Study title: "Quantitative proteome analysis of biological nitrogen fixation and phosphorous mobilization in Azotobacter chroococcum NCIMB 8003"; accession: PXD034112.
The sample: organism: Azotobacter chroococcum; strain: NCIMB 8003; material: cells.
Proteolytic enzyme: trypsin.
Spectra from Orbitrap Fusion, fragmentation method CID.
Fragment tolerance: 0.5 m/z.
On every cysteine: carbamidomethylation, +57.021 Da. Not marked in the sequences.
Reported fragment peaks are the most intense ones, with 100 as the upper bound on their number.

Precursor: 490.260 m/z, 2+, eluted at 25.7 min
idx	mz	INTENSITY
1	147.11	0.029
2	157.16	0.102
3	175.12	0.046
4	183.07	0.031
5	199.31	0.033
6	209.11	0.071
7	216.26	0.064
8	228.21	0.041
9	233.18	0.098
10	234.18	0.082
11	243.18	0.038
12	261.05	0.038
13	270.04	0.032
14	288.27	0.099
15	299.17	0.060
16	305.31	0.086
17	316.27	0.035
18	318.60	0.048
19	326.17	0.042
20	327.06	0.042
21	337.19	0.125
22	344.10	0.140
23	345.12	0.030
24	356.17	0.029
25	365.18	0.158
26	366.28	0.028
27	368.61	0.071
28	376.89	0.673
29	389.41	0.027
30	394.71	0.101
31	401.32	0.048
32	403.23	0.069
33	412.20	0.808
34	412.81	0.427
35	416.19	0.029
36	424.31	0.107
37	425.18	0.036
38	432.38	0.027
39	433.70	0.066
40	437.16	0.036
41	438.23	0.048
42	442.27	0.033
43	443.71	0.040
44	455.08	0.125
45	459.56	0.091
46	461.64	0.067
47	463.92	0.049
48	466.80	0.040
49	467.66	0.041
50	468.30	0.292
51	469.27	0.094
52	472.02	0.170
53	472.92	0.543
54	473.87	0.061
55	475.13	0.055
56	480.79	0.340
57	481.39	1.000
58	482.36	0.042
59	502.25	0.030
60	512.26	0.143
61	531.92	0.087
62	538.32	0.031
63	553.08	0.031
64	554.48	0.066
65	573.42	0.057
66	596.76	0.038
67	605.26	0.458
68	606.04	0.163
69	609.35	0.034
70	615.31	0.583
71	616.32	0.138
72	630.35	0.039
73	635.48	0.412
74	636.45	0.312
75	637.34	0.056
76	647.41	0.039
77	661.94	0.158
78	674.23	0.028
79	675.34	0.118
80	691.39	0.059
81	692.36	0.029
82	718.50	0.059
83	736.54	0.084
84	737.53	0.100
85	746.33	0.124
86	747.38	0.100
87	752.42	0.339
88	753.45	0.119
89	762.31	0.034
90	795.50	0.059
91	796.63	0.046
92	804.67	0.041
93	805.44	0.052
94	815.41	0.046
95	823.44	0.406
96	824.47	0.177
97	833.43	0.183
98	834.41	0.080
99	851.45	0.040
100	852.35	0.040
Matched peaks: 147.11 [y1]; 234.18 [y2]; 305.31 [y3]; 468.30 [y4]; 615.31 [y5]; 752.42 [y6]; 376.89 [y6++]; 823.44 [y7]; 412.20 [y7++]; 157.16 [b2]; 228.21 [b3]; 365.18 [b4]; 512.26 [b5]; 675.34 [b6]; 746.33 [b7]; 833.43 [b8]; 288.27 [y3-NH3]; 815.41 [b8-H2O]; 337.19 [a4]; 481.39 [precursor-H2O++]; 366.28 [b4 isotope]; 469.27 [y4 isotope]; 616.32 [y5 isotope]; 753.45 [y6 isotope]; 824.47 [y7 isotope]; 834.41 [b8 isotope]
Proposed peptide: GVAHFYASK
Match probability: 99%
Modifications: none
Molecular formula: C46H66N12O12
Monoisotopic mass: 978.4923 Da
Share of listed intensity explained: 48%
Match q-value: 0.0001
Measured neutral mass: 978.505 Da